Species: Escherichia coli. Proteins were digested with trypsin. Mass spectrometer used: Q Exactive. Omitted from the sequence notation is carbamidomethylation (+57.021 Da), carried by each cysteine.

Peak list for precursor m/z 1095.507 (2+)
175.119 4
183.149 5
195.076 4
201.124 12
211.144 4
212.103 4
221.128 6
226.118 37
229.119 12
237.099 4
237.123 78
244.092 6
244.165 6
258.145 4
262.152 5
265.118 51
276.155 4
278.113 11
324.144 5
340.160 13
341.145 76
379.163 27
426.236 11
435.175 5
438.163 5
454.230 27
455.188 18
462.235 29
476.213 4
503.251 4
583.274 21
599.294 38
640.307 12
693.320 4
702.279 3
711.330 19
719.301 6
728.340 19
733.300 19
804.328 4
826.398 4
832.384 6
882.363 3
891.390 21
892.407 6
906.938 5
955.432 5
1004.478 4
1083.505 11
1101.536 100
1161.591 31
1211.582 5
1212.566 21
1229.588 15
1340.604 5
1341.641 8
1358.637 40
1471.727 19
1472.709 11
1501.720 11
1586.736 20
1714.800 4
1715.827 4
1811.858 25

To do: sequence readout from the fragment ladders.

At charge 2+, a precursor m/z of 1095.507 gives a neutral mass of 2188.999 Da.

Stepping through the y ions from the C-terminus, beginning from water plus a proton (19.018):
y2 276.155: +257.137 = a gap that fits E + K, or R + T (order open)
y3 462.235: +186.080 = W
y4 599.294: +137.059 = H
y5 728.340: +129.046 = E
y6 891.390: +163.050 = Y
y7 1004.478: +113.088 = L/I
y8 1101.536: +97.058 = P
y9 1229.588: +128.052 = Q
y10 1358.637: +129.049 = E
y11 1471.727: +113.090 = L/I
y12 1586.736: +115.009 = D
y13 1714.800: +128.064 = Q
y14 1811.858: +97.058 = P
Final y -> MH+: 378.15 = a gap (residues unknown)

We read the b series from the N-terminus, starting from a proton (1.007):
b2 265.118: +264.111 = a gap that fits T + Y (order open)
b3 379.163: +114.045 = N
b4 476.213: +97.050 = P
b6 719.301: +243.088 = a gap that fits D + Q, or E + N, or G + W (order open)
b7 832.384: +113.083 = L/I

These singly charged ions give only part of the sequence: <264.111>NPQDLEQPLYEHW<257.137>. Any L could be I.

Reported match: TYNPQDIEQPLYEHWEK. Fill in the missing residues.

- TY: calculated 264.111, observed 264.111
- EK: calculated 257.138, observed 257.137
Peptide mass: 2189.007 Da (calculated).

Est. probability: 99%
Peak identities: int. PL-28 at 183.15, int. DI-28 at 201.12, int. PL at 211.14, int. NP at 212.10, int. PQ at 226.12, int. DI at 229.12, a2 at 237.12, int. QD at 244.09, y2-18 at 258.15, b2 at 265.12, y2 at 276.16, int. YN at 278.11, int. HW at 324.14, int. NPQ at 340.16, int. PQD at 341.15, b3 at 379.16, int. PQDI at 454.23, int. NPQD at 455.19, y3 at 462.24, b4 at 476.21, int. PLYE at 503.25, int. PQDIE at 583.27, y4 at 599.29, int. PLYEH at 640.31, b6-17 at 702.28, int. PQDIEQ at 711.33, b6 at 719.30, y5 at 728.34, b7 at 832.38, y6 at 891.39, y7 at 1004.48, y8 at 1101.54, y9-18 at 1211.58, y9-17 at 1212.57, y9 at 1229.59, y10 at 1358.64, y11 at 1471.73, y12 at 1586.74, y13 at 1714.80, y14 at 1811.86